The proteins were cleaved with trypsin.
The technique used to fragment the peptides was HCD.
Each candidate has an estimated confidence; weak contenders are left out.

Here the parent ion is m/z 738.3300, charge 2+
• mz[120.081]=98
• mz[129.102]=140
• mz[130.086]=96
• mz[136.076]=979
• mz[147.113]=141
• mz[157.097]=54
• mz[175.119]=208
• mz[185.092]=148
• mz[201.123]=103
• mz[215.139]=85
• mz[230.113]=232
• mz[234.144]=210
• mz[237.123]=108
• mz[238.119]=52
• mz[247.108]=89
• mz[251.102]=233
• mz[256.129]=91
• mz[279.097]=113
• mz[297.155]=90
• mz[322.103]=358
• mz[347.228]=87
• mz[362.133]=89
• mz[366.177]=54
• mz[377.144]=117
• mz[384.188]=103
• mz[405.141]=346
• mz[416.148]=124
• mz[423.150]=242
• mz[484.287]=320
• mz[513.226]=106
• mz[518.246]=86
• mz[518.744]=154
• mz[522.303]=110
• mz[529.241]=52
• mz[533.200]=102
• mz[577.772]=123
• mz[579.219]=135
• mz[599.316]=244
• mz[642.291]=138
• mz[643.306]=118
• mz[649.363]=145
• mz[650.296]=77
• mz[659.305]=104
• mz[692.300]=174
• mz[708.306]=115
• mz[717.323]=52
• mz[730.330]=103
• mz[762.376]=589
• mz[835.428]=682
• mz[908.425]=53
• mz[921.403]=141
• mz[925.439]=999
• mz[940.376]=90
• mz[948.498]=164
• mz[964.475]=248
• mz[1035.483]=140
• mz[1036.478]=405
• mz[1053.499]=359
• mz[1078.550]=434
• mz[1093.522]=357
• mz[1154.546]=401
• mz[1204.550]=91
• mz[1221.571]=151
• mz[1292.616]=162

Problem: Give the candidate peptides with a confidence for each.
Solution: [Carbamyl]-DYTQYYDHISK
Assignment confidence: confident
Runners-up: none found

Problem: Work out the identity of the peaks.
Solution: y1 at 147.11, y2 at 234.14, y3 at 347.23, y4 at 484.29, y5 at 599.32, y6 at 762.38, y7 at 925.44, y8 at 1053.50, y9 at 1154.55, y9++ at 577.77, y10++ at 659.31, b2 at 322.10, b3 at 423.15, y1-H2O at 129.10, y1-NH3 at 130.09, y8-H2O at 1035.48, y8-NH3 at 1036.48, y8-H2O++ at 518.25, y8-NH3++ at 518.74, y10-H2O++ at 650.30, b3-H2O at 405.14, b4-H2O at 533.20, internal IS at 201.12, internal TQ at 230.11, internal YD-CO at 251.10, internal YD at 279.10, internal DHI at 366.18, internal YDHI at 529.24, internal YYDH at 579.22, imm Y at 136.08

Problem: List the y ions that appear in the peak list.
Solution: y1, y2, y3, y4, y5, y6, y7, y8, y9 and y10.

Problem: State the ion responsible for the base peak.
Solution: The ion y7 gives the peak at m/z 925.439; it corresponds to the last 7 residues (YYDHISK), charge 1+.

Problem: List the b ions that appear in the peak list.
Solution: b2 and b3.